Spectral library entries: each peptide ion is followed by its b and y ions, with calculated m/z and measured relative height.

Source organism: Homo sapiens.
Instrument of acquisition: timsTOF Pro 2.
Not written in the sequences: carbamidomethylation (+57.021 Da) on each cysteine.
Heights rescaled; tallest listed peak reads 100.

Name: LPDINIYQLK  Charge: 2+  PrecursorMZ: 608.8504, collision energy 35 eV
260.197,42 = y2+
326.171,34 = b3+
439.255,35 = b4+
551.319,48 = y4+
553.298,36 = b5+
664.403,19 = y5+
666.382,23 = b6+
778.446,100 = y6+
891.530,23 = y7+
957.504,17 = b8+
1006.557,25 = y8+
1103.609,25 = y9+

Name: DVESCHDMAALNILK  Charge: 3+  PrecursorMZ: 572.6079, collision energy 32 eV
563.308,100 = y10++
671.445,17 = y6+
686.839,55 = y12++
742.482,53 = y7+
751.361,83 = y13++

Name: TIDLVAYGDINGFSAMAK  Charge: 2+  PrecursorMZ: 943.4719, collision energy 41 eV
218.150,59 = y2+
330.166,48 = b3+
443.250,32 = b4+
542.318,100 = b5+
613.356,45 = b6+
654.328,26 = y6+
711.349,26 = y7+
776.419,25 = b7+
825.392,25 = y8+
938.476,5 = y9+
1053.503,30 = y10+
1110.525,32 = y11+
1273.588,32 = y12+
1344.625,25 = y13+

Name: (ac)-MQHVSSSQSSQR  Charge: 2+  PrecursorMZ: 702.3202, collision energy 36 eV
439.176,38 = b3+
477.242,74 = y4+
538.244,87 = b4+
605.300,29 = y5+
625.276,27 = b5+
692.332,100 = y6+
779.364,44 = y7+
866.396,65 = y8+
965.465,42 = y9+
1014.431,27 = b9+
1102.524,23 = y10+

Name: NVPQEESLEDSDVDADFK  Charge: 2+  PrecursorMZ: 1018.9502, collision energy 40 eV
294.181,46 = y2+
311.171,40 = b3+
409.208,26 = y3+
694.341,100 = y6+
784.347,60 = b7+
896.400,55 = y8+
897.431,40 = b8+
1011.427,19 = y9+
1140.469,60 = y10+
1141.501,14 = b10+
1340.585,20 = y12+
1598.670,40 = y14+

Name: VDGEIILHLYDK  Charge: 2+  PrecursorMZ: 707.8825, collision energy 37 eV
262.140,59 = y2+
272.124,27 = b3+
401.167,25 = b4+
425.203,49 = y3+
514.251,24 = b5+
538.287,76 = y4+
627.335,25 = b6+
675.346,61 = y5+
740.419,4 = b7+
788.430,72 = y6+
877.478,29 = b8+
901.514,100 = y7+
990.562,24 = b9+
1014.598,48 = y8+
1153.625,17 = b10+
1200.662,11 = y10+
1315.689,51 = y11+

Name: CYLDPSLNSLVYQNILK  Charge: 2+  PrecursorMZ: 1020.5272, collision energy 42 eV
324.101,83 = b2+
437.185,33 = b3+
487.324,87 = y4+
552.212,83 = b4+
615.382,100 = y5+
649.265,49 = b5+
736.297,43 = b6+
778.446,81 = y6+
849.381,68 = b7+
877.514,40 = y7+
990.598,84 = y8+
1077.630,69 = y9+
1163.540,10 = b10+
1191.673,11 = y10+
1262.609,23 = b11+
1488.842,76 = y13+

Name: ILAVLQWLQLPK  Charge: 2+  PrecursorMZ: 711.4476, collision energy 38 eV
227.175,29 = b2+
244.166,94 = y2+
298.213,90 = b3+
357.250,30 = y3+
397.281,70 = b4+
485.308,28 = y4+
510.365,38 = b5+
598.392,46 = y5+
638.424,31 = b6+
784.472,24 = y6+
824.503,47 = b7+
912.530,100 = y7+
937.587,33 = b8+
1025.614,52 = y8+
1065.646,31 = b9+
1124.683,35 = y9+
1195.720,38 = y10+
1308.804,24 = y11+

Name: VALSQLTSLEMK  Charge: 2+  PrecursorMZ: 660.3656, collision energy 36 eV
284.197,67 = b3+
371.229,15 = b4+
407.196,38 = y3+
499.287,52 = b5+
520.280,56 = y4+
607.312,41 = y5+
612.372,39 = b6+
708.360,83 = y6+
821.444,100 = y7+
949.502,29 = y8+
1036.534,50 = y9+
1149.618,24 = y10+
1220.656,6 = y11+

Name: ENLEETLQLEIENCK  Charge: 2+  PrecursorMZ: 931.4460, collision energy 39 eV
357.177,62 = b3+
486.219,35 = b4+
615.262,100 = b5+
905.440,28 = y7+
1247.630,42 = y10+
1376.673,55 = y11+
1618.799,16 = y13+

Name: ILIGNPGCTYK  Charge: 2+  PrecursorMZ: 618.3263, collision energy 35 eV
227.175,29 = b2+
310.176,87 = y2+
340.259,81 = b3+
571.254,100 = y4+
725.329,61 = y6+
839.372,55 = y7+
896.393,73 = y8+
1009.477,93 = y9+
1122.561,72 = y10+

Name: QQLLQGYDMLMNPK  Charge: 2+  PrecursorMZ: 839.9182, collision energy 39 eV
257.124,68 = b2+
358.208,72 = y3+
370.208,100 = b3+
483.293,56 = b4+
489.249,56 = y4+
733.374,40 = y6+
848.400,38 = y7+
946.463,44 = b8+
1011.464,23 = y8+
1068.485,48 = y9+
1196.544,65 = y10+

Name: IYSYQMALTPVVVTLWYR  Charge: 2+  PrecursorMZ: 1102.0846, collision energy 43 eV
655.309,100 = b5+
738.393,76 = y5+
837.462,67 = y6+
857.386,28 = b7+
970.470,97 = b8+
1132.651,29 = y9+
1233.699,16 = y10+
1346.783,60 = y11+

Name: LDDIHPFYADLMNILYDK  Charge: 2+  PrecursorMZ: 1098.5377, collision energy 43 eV
262.140,100 = y2+
538.287,90 = y4+
594.288,67 = b5+
838.409,48 = b7+
1009.539,56 = y8+